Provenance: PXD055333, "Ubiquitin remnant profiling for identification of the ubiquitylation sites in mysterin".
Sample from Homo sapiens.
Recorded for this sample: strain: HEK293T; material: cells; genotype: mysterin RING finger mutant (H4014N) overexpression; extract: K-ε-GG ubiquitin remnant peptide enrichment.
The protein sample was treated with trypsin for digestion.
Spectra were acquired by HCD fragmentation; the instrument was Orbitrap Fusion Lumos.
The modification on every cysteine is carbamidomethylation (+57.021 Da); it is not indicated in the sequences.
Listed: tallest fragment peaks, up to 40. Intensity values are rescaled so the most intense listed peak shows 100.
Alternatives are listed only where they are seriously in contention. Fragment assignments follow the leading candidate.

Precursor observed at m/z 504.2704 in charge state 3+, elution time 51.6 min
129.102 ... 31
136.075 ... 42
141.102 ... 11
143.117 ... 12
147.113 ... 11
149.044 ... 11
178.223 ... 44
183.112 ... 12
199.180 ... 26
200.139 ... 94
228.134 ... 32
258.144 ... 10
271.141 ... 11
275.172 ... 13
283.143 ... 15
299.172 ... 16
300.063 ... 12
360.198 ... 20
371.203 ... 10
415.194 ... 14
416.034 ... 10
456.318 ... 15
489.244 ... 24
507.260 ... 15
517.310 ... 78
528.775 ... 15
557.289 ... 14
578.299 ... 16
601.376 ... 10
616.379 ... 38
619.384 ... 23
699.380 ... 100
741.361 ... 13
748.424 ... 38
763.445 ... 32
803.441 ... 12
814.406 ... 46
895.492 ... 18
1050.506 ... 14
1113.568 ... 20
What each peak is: 360.198 -> y3, 489.244 -> y4, 699.380 -> y6, 814.406 -> y7, 528.775 -> y8++, 1113.568 -> y9, 557.289 -> y9++, 228.134 -> b2, 299.172 -> b3, 200.139 -> a2, 415.194 -> int GK[GG]D
Shortlist:
#1 NIAVGK[GG]DPLEGQR (prob. 0.99)
Formula: C63H107N21O22 | Mass error: -0.4 ppm | Bonds covered: 8 of 12 | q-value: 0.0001 | Protein match: AH receptor-interacting protein (AIP, O00170) | Protein positions: 107-119 | Protein's organism: Homo sapiens